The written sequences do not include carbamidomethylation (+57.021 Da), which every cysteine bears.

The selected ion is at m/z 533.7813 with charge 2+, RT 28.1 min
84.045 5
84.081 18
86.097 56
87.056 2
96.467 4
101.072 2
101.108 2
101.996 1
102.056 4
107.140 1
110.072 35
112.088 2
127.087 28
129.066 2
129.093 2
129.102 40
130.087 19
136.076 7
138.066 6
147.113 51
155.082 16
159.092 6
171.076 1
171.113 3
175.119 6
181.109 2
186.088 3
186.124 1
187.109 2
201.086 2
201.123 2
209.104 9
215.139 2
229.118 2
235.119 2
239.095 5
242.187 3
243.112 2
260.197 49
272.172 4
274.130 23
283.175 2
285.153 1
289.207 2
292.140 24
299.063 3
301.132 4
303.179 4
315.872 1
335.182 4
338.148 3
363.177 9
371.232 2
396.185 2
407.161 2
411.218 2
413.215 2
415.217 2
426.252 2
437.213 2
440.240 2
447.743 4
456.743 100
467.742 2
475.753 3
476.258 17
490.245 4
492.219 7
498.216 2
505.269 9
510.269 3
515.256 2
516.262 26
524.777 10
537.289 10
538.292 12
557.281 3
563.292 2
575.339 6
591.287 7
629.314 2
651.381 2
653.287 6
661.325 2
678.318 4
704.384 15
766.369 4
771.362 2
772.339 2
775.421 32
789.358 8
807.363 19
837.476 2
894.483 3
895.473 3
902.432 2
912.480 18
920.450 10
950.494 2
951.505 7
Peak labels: 147.113 is y1 +K, 260.197 is y2 +L, 575.339 is y5 +VSE, 704.384 is y6 +E, 775.421 is y7 +A, 912.480 is y8 +H, 456.743 is y8(2+), 505.269 is y9(2+) +P, 155.082 is b2 +GP, 292.140 is b3 +H, 363.177 is b4 +A, 492.219 is b5 +E, 591.287 is b6 +V, 678.318 is b7 +S, 807.363 is b8 +E, 920.450 is b9 +L, 129.102 is y1-18, 130.087 is y1-17, 242.187 is y2-18, 371.232 is y3-18, 447.743 is y8-18(2+), 274.130 is b3-18, 789.358 is b8-18, 902.432 is b9-18, 127.087 is a2, 335.182 is a4, 563.292 is a6, 524.777 is prec-18(2+), 181.109 is internal HA-28, 187.109 is internal VS, 201.086 is internal AE, 201.123 is internal EV-28, 209.104 is internal HA, 229.118 is internal EV, 235.119 is internal PH, 338.148 is internal HAE, 437.213 is internal HAEV, 84.045 is imm E-18, 84.081 is imm K-17, 86.097 is imm L/I, 101.108 is imm K, 102.056 is imm E, 110.072 is imm H
Possible sequences:
* GPHAEVSELK, 99%
PTMs: none; Molecular formula: C46H75N13O16; Mass error: +2.4 ppm; Intensity explained: 76%; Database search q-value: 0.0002; Protein: Ucr-1 (WBGene00111182, A0A2A6CQV5); Residues: 31-40; Species: Pristionchus pacificus; Precursor neutral mass: 1065.548 Da

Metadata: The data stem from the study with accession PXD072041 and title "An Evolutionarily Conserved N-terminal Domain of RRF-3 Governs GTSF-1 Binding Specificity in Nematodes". Species listed for the study: Caenorhabditis briggsae and Pristionchus pacificus. Sample conditions: material: whole animals (gravid adults); genotype: wild type; treatment: IgG control (rabbit IgG); time: adult; extract: immunoprecipitation. Cleavage enzyme: trypsin. How were the spectra acquired? On Q Exactive Plus, using HCD.